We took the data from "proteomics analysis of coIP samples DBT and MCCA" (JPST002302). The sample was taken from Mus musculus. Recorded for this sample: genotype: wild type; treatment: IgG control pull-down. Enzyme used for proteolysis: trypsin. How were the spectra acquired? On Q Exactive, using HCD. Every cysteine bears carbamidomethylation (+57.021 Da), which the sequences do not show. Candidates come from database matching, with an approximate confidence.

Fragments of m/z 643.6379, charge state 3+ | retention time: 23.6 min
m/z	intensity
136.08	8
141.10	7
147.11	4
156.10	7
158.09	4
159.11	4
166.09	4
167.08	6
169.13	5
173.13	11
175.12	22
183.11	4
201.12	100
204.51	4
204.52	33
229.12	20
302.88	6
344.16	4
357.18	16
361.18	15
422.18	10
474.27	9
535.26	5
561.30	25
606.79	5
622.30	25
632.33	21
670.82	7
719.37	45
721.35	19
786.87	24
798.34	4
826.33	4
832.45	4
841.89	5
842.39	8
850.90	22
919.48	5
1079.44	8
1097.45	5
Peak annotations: none made
Putative peptide: no peptide assigned